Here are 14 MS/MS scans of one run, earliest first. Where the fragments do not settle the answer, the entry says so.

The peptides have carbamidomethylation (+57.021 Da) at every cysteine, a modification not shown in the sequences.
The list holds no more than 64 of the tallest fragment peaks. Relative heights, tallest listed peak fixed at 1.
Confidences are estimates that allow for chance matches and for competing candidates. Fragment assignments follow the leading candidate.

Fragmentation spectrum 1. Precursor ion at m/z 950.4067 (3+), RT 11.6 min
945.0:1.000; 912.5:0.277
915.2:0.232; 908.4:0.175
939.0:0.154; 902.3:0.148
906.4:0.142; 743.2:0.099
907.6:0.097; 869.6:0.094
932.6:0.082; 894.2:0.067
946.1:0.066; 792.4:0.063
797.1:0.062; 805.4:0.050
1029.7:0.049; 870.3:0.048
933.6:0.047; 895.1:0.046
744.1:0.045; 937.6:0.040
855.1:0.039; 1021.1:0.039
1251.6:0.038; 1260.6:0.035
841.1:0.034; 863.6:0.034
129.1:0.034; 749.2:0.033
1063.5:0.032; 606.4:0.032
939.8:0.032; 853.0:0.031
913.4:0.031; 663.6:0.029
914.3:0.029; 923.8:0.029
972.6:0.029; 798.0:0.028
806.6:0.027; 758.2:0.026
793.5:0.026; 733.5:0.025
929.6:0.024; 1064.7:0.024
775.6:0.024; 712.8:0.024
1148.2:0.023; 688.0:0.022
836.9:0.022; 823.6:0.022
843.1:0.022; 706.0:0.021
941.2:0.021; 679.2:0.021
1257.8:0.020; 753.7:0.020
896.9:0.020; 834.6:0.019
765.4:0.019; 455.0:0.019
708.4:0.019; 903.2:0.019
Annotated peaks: none made
Putative IDs: no peptide assigned

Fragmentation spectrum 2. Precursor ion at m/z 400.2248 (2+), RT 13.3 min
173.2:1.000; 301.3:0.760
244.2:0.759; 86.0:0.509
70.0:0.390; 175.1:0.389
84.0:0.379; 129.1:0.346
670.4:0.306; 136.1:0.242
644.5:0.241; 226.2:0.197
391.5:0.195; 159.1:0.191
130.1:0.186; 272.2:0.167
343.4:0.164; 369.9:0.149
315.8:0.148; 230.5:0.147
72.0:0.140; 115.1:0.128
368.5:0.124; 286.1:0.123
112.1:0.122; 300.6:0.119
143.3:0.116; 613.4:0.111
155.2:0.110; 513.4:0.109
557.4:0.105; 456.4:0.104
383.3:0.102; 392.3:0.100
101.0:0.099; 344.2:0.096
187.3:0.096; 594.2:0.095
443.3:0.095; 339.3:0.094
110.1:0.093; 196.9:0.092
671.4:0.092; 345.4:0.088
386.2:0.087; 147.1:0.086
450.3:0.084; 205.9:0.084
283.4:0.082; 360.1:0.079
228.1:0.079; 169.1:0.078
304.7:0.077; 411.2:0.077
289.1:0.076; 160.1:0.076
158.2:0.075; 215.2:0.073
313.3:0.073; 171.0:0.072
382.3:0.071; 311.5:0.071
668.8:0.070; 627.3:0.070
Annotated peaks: 175.1 y1 | 272.2 y2 | 343.4 y3 | 456.4 y4 | 557.4 y5 | 158.2 y1-NH3 | 226.2 b2-NH3 | 101.0 a1 | 215.2 a2 | 391.5 prec-H2O^2+ | 70.0 imm(P) | 86.0 imm(L/I)
Putative IDs:
* QNTLAPR [highly likely]
Modified residues: none
Calculated monoisotopic mass: 798.4348 Da
Order not shown by the fragments: Q1-N2

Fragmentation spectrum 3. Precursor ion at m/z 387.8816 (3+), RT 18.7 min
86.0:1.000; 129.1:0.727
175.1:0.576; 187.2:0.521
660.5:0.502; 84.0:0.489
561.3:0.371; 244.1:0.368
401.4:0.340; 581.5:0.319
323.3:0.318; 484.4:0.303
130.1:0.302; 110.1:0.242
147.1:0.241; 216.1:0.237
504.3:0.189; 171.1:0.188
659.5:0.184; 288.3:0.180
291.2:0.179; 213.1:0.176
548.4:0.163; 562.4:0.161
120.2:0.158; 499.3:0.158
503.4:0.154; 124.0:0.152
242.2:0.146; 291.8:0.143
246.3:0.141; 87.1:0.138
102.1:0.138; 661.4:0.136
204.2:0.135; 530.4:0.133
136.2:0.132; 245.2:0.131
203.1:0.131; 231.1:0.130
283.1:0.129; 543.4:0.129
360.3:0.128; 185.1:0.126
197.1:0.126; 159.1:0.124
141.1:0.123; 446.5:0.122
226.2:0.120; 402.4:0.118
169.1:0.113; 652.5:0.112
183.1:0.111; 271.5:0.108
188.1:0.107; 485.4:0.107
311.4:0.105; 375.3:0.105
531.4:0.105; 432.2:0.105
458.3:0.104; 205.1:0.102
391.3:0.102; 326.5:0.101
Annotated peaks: none made
Putative IDs: no peptide assigned

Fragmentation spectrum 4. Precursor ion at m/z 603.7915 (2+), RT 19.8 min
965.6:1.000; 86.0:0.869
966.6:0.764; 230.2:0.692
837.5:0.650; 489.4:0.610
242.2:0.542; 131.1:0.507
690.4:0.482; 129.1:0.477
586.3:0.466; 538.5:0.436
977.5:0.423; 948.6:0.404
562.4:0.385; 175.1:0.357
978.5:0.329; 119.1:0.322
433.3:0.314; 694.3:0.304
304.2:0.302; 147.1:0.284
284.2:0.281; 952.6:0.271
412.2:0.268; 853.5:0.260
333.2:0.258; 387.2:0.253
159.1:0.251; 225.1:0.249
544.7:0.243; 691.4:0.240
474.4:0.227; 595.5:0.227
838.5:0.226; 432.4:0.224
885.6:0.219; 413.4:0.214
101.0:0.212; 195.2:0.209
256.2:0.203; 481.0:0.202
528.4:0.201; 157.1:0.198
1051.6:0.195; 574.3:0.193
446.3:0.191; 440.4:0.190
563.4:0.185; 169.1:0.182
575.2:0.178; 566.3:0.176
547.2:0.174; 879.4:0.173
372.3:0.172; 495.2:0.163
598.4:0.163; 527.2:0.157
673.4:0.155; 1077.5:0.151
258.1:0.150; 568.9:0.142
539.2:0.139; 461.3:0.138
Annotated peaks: 175.1 y1 | 304.2 y2 | 433.3 y3 | 562.4 y4 | 690.4 y5 | 837.5 y6 | 965.6 y7 | 547.2 y8^2+ | 242.2 b2 | 157.1 y1-H2O | 673.4 y5-NH3 | 225.1 b2-NH3 | 885.6 b7-H2O | 563.4 y4 isotope | 691.4 y5 isotope | 838.5 y6 isotope | 966.6 y7 isotope
Putative IDs:
* LQQFQEEER [almost certain]
Modified residues: none
Calculated monoisotopic mass: 1205.5677 Da
Order not shown by the fragments: none

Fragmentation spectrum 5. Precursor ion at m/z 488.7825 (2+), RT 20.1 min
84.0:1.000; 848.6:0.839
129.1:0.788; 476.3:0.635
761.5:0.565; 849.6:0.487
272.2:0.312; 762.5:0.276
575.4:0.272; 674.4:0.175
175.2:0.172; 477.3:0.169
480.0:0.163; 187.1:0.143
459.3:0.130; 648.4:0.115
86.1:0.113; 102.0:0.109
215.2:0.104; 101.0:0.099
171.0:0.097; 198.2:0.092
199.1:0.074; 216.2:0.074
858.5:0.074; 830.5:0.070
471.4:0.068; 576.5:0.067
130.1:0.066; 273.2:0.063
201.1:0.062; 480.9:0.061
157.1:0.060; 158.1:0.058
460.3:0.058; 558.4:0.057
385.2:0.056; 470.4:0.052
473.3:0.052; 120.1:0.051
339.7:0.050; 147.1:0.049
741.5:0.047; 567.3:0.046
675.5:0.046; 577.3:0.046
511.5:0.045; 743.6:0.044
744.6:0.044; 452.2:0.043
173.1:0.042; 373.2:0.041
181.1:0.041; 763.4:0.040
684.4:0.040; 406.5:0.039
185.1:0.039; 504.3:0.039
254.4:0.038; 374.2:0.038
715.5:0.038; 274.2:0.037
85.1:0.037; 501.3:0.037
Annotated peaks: 175.2 y1 | 476.3 y4 | 575.4 y5 | 674.4 y6 | 761.5 y7 | 848.6 y8 | 216.2 b2 | 501.3 b5 | 215.2 y2-NH3 | 459.3 y4-NH3 | 558.4 y5-NH3 | 830.5 y8-H2O | 198.2 b2-H2O | 385.2 b4-NH3 | 101.0 a1 | 480.0 prec-H2O^2+ | 120.1 imm(F) | 477.3 y4 isotope | 576.5 y5 isotope | 675.5 y6 isotope | 762.5 y7 isotope | 849.6 y8 isotope
Putative IDs:
* KSSVVPFGR [almost certain]
Modified residues: none
Calculated monoisotopic mass: 975.5502 Da
Order not shown by the fragments: P6-G8

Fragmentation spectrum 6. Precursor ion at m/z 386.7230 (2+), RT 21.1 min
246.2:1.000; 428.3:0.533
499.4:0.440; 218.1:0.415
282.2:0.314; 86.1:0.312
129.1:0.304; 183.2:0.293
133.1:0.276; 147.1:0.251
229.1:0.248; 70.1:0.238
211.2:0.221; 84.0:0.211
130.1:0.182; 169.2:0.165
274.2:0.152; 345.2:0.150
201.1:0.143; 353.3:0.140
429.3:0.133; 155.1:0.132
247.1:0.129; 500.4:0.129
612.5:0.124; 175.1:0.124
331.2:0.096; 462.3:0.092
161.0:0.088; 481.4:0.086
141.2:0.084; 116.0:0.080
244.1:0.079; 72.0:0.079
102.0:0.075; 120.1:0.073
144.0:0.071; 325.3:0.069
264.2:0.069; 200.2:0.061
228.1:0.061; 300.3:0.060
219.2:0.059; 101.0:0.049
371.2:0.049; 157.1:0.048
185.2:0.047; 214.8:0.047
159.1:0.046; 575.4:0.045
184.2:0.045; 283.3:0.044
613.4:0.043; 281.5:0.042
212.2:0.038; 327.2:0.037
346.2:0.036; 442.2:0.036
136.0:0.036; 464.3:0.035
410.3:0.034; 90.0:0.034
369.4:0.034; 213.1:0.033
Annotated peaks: none made
Putative IDs: unknown

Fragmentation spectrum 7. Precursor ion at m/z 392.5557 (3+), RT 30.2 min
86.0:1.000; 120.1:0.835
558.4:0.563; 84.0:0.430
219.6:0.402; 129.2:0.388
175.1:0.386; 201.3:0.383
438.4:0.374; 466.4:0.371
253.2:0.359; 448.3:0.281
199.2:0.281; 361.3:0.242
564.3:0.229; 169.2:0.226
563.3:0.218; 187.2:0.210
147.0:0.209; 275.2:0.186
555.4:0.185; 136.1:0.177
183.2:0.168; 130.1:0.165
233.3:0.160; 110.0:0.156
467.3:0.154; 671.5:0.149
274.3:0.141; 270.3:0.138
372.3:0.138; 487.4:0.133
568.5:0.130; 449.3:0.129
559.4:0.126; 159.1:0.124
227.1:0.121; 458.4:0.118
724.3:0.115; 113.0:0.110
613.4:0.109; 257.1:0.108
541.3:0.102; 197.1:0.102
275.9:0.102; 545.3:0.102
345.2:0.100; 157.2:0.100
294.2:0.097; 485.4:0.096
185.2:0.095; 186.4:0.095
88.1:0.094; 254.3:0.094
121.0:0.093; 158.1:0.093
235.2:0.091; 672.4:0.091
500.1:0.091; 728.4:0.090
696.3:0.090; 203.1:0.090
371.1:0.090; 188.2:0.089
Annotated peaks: 175.1 y1 | 274.3 y2 | 361.3 y3 | 448.3 y4 | 563.3 y5 | 270.3 b2 | 466.4 b4 | 613.4 b5 | 728.4 b6 | 157.2 y1-H2O | 253.2 b2-NH3 | 438.4 a4 | 86.0 imm(L/I) | 120.1 imm(F) | 467.3 b4 isotope
Putative IDs:
* LRPVFDSSVR [highly likely]
Modified residues: none
Calculated monoisotopic mass: 1174.6459 Da
Order not shown by the fragments: L1-R2, P3-V4

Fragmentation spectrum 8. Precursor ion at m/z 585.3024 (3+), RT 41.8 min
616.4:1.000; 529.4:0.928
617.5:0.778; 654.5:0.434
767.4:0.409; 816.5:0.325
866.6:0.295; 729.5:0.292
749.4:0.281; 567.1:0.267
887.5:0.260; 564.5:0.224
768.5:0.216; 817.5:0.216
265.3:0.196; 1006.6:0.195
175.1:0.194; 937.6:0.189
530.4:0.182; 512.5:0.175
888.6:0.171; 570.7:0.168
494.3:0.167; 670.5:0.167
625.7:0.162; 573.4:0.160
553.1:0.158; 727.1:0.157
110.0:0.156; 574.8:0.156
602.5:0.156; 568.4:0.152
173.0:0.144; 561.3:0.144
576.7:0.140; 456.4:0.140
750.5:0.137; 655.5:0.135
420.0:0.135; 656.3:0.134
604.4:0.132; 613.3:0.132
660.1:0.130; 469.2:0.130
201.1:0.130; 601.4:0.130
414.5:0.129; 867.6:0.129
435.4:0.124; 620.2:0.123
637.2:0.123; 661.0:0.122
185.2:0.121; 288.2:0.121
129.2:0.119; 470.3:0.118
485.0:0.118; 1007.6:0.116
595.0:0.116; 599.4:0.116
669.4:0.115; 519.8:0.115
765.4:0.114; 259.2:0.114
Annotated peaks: none made
Putative IDs: unassigned

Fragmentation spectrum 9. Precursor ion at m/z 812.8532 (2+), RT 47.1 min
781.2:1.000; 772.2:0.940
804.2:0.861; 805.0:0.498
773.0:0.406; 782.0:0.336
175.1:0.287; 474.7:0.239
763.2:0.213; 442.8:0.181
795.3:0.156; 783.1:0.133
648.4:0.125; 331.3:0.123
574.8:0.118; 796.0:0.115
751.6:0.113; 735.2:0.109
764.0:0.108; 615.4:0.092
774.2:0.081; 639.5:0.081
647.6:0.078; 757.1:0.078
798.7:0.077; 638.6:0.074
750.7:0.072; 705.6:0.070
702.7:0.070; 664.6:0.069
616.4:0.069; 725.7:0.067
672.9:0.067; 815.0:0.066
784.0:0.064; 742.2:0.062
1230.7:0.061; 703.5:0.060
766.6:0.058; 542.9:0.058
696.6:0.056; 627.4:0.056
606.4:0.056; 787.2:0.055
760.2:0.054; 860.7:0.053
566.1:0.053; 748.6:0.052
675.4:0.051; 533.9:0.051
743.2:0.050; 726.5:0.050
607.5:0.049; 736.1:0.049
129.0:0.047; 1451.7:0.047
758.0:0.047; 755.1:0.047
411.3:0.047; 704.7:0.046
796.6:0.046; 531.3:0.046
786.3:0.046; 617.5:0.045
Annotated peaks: none made
Putative IDs: no peptide assigned

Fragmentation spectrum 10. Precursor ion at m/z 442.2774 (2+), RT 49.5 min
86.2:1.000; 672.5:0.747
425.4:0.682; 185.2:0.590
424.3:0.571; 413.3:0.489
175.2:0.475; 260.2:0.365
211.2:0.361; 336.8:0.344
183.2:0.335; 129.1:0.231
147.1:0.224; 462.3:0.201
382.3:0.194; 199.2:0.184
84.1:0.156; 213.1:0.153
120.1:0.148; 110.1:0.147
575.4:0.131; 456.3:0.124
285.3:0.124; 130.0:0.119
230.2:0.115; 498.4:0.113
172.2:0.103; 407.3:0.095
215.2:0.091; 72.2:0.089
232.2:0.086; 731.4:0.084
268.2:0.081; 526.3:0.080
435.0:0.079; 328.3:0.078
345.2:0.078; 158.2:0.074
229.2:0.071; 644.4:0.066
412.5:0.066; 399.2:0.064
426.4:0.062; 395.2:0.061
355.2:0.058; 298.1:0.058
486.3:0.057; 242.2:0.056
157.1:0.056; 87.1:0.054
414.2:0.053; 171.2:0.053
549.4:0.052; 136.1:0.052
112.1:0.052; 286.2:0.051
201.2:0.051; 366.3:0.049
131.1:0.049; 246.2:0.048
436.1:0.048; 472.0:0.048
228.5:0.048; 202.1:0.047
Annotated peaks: none made
Putative IDs: unknown

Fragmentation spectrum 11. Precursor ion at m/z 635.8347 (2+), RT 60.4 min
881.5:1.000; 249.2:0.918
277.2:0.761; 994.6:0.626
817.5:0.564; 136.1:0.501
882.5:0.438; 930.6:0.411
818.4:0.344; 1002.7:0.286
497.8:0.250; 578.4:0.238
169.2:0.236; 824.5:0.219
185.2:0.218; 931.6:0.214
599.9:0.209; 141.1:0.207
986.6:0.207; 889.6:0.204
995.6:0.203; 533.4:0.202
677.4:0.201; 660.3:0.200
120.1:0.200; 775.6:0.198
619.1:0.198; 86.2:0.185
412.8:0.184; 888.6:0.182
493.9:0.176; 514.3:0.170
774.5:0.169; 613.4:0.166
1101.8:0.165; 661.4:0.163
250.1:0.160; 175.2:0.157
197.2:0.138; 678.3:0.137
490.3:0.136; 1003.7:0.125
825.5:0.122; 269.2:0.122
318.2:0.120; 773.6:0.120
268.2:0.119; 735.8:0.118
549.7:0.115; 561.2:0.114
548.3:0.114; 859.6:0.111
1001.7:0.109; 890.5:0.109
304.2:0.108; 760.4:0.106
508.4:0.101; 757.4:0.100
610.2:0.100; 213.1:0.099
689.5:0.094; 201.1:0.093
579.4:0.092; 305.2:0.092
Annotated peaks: 175.2 y1 | 578.4 y4 | 677.4 y5 | 824.5 y6 | 412.8 y6^2+ | 881.5 y7 | 994.6 y8 | 497.8 y8^2+ | 277.2 b2 | 249.2 a2 | 120.1 imm(F) | 136.1 imm(Y) | 579.4 y4 isotope | 825.5 y6 isotope | 882.5 y7 isotope | 995.6 y8 isotope
Putative IDs:
* LYIGFVM(+15.99)QQR [highly likely]
Modified residues: oxidation on M7
Calculated monoisotopic mass: 1269.6540 Da
Order not shown by the fragments: L1-Y2, M7-Q9

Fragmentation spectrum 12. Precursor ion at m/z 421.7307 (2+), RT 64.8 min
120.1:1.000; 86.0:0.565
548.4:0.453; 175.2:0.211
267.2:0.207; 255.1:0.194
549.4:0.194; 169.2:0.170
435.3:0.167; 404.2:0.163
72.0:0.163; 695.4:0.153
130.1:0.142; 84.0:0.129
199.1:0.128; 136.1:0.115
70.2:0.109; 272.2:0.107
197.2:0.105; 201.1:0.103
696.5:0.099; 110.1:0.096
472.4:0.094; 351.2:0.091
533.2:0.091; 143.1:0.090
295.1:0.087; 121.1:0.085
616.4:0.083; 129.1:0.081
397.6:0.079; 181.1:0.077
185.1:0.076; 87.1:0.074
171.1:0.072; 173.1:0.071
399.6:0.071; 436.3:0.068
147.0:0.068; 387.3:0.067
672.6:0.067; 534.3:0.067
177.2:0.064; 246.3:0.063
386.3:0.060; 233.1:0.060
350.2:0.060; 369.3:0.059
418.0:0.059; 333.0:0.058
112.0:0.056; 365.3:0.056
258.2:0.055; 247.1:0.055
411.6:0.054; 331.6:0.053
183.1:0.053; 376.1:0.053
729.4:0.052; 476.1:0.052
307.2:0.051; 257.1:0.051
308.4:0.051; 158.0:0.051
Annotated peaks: none made
Putative IDs: no reliable match

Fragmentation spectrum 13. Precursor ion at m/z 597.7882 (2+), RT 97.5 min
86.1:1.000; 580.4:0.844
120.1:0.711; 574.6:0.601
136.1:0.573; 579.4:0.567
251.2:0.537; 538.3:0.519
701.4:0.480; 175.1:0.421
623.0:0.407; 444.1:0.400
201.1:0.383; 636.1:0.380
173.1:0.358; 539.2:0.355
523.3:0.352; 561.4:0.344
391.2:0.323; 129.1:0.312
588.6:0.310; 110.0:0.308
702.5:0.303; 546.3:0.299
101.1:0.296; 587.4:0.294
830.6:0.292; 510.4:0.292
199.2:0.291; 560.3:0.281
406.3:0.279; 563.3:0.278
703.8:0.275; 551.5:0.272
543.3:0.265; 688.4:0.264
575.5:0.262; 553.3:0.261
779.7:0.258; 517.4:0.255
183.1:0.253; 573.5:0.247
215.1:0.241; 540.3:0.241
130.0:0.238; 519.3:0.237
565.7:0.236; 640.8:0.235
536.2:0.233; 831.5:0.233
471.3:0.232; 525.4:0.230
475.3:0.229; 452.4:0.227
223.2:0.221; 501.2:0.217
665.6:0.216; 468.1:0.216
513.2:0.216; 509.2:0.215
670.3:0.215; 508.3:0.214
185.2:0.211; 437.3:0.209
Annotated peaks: none made
Putative IDs: unknown

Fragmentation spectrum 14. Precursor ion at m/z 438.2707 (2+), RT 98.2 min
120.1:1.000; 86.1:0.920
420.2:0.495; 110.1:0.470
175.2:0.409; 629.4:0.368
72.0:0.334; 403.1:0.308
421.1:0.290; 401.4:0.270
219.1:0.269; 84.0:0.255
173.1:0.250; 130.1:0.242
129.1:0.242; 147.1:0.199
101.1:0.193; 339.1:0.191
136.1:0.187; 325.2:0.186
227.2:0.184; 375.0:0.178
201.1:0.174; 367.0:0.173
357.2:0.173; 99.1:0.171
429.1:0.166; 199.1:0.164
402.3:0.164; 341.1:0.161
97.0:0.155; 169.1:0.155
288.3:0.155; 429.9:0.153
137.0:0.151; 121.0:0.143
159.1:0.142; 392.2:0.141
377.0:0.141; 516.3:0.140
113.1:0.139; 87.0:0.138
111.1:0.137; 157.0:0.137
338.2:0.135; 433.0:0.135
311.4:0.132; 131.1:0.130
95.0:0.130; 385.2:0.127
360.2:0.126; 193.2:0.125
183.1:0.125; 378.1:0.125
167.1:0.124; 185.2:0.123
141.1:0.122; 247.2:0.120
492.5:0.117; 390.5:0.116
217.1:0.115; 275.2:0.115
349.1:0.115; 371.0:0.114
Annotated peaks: none made
Putative IDs: no peptide assigned

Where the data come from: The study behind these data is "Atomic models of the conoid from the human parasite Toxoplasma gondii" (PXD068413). The material is from Toxoplasma gondii. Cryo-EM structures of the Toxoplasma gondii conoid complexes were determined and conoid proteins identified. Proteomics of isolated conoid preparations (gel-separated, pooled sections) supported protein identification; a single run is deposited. The sample was digested using trypsin. Source instrument: Orbitrap Eclipse. Fragment tolerance: 0.5 m/z.